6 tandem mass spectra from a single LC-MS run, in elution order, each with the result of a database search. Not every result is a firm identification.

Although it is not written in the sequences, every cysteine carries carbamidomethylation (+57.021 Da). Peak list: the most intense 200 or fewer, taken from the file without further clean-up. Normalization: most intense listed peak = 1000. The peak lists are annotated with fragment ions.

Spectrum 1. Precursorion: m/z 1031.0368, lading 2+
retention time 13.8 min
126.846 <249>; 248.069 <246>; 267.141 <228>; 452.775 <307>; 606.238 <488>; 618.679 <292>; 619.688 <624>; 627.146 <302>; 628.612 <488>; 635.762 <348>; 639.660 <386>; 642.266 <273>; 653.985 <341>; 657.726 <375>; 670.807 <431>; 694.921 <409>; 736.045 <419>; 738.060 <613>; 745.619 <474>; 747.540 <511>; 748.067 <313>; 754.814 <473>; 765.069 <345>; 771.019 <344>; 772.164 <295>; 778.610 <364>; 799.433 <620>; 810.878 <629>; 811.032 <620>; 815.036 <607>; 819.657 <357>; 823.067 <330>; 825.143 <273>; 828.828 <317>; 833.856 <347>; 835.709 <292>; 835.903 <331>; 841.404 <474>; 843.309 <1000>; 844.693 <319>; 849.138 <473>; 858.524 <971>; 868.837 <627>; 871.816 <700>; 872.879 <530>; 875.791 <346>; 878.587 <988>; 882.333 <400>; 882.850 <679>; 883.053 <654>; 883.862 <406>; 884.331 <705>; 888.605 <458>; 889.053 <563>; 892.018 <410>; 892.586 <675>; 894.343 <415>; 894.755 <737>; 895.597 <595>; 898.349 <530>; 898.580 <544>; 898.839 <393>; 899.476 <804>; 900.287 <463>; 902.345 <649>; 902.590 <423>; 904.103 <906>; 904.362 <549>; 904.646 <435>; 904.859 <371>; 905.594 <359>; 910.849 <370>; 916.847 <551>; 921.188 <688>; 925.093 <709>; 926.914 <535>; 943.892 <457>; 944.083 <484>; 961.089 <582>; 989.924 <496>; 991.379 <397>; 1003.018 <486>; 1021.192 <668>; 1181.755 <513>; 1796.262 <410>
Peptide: unidentified
Precursor neutral mass: 2060.059 Da

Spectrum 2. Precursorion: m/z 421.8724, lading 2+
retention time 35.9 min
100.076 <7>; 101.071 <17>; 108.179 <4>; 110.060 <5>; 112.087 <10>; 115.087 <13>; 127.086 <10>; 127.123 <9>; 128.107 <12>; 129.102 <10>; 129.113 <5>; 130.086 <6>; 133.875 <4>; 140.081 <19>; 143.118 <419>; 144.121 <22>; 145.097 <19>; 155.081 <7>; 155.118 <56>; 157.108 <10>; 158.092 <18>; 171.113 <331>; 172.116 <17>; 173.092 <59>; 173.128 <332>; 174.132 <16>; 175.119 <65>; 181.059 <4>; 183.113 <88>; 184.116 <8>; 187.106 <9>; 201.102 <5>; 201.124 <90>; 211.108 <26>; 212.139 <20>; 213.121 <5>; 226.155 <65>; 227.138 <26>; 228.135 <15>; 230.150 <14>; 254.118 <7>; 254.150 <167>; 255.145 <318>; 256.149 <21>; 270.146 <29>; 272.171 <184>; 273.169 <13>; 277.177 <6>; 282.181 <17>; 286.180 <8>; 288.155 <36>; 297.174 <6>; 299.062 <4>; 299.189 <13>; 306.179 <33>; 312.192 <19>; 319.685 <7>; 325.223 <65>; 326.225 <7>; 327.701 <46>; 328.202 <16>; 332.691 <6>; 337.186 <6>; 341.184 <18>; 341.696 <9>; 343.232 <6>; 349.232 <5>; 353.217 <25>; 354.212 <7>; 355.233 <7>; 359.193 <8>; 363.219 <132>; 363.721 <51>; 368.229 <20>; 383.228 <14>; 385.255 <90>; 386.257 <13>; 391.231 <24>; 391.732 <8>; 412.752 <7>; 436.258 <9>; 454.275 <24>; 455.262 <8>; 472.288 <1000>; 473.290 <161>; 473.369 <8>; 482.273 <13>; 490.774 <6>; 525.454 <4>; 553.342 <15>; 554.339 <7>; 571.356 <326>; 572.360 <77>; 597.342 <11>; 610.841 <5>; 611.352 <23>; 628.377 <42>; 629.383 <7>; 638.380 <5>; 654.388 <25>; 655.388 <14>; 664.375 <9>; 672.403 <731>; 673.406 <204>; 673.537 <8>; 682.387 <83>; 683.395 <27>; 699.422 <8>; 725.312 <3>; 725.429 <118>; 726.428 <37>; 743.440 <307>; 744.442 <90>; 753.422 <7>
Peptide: not identified
Precursor neutral mass: 841.730 Da
Some peaks fit a peptide that may have been co-isolated: VATVSLPR, charge 2, m/z 421.76; its peaks: 171.113 b2; 175.119 y1; 272.171 y2; 385.255 y3; 472.288 y4; 571.356 y5; 672.403 y6; 743.440 y7

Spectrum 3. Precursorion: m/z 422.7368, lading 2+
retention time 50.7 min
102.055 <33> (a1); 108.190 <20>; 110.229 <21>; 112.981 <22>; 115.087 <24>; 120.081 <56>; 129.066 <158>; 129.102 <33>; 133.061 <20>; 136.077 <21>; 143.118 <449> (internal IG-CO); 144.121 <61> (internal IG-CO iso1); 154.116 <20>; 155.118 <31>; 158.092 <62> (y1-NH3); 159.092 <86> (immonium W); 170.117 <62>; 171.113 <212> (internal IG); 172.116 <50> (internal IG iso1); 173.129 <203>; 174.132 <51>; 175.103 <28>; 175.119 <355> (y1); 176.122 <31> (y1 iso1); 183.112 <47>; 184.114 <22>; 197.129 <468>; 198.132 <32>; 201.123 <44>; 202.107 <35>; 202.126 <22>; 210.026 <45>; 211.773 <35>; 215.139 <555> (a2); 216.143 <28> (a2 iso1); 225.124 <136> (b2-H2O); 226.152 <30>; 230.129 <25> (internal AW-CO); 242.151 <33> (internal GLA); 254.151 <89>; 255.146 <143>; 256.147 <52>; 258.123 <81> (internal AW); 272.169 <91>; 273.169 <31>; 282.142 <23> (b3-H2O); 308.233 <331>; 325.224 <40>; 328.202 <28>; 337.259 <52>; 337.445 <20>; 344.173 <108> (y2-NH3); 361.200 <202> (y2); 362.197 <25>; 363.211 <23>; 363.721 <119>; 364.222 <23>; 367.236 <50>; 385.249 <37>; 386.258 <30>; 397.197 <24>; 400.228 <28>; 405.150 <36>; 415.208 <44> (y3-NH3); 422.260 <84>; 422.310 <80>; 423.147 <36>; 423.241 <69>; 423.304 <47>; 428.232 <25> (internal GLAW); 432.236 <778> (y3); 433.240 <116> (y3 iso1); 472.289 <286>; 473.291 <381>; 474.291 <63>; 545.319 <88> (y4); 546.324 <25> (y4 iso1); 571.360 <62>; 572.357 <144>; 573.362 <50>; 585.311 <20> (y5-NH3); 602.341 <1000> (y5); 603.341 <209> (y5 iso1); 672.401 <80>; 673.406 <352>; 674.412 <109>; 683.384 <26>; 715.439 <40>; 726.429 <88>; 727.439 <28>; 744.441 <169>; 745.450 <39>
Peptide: EIGLAWR
Match probability: 99%
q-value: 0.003; Precursor neutral mass: 843.459 Da

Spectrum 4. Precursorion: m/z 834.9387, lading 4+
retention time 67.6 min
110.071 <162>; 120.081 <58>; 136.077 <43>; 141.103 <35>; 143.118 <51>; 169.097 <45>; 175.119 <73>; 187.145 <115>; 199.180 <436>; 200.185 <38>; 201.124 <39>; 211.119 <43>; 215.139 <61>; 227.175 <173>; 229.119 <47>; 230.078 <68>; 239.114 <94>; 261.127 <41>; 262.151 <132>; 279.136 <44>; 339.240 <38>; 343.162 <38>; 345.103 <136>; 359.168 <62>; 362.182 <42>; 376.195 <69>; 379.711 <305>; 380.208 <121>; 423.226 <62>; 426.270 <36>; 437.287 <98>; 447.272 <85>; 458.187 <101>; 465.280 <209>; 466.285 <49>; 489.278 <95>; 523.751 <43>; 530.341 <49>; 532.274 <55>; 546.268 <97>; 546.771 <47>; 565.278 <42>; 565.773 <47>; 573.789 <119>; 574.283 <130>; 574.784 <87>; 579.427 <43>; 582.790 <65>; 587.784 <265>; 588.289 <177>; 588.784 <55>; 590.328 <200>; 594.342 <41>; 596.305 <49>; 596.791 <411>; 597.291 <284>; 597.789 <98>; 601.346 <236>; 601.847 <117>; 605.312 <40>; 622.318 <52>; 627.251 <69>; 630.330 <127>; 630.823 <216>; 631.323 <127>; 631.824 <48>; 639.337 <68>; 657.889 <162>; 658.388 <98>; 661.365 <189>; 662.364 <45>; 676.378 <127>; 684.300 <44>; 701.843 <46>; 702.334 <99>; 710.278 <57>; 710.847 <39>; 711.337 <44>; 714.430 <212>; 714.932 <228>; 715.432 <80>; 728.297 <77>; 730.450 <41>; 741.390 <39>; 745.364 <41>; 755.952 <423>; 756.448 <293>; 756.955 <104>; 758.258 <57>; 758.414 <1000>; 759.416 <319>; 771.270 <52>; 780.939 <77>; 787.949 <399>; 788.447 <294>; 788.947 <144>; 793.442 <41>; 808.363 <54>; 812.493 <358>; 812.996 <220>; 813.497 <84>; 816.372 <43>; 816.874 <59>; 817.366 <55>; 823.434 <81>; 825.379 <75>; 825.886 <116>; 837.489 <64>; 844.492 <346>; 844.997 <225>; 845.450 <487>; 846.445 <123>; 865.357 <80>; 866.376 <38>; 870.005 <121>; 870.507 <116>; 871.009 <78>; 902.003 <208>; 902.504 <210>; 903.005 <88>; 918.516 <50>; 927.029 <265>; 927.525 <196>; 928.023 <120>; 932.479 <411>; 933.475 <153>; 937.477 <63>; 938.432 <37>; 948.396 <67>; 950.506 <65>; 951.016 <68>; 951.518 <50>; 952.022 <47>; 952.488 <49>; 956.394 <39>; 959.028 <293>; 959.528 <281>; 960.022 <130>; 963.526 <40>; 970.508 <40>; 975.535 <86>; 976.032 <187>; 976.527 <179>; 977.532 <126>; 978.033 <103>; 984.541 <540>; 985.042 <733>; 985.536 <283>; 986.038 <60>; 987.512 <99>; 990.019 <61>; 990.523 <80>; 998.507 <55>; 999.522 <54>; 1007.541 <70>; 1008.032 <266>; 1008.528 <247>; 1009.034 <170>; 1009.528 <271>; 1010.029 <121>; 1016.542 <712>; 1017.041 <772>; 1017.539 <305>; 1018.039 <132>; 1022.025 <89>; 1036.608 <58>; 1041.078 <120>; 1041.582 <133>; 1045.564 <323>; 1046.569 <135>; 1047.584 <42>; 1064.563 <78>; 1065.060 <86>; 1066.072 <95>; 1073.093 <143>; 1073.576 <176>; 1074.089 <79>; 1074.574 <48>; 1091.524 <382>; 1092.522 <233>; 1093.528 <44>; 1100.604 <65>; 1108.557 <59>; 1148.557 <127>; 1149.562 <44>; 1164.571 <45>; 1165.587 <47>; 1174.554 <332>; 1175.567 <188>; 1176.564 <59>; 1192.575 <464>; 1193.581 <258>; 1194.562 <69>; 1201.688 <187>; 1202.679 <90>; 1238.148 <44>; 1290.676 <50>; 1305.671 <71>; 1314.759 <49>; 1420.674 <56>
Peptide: unknown
Precursor neutral mass: 3335.726 Da

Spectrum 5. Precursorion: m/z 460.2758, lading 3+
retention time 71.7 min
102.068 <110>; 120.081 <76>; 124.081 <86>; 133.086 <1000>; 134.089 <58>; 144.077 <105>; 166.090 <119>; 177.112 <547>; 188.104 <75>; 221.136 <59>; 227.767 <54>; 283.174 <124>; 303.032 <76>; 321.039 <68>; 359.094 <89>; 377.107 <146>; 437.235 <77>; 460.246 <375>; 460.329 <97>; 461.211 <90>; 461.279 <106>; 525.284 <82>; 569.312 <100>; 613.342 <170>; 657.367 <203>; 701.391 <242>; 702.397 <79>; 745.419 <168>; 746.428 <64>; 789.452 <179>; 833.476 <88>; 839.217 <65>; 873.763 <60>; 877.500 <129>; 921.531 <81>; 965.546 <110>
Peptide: unidentified
Precursor neutral mass: 1377.806 Da

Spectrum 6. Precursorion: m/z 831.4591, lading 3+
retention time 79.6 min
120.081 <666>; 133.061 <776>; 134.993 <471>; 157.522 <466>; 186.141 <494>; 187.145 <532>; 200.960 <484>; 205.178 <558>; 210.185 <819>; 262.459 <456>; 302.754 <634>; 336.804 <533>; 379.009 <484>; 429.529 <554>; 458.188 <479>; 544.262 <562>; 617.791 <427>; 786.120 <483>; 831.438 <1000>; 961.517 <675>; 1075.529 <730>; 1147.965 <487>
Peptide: unknown
Precursor neutral mass: 2491.355 Da

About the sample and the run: The study's record names Mus musculus and Rattus norvegicus. enzyme=trypsin.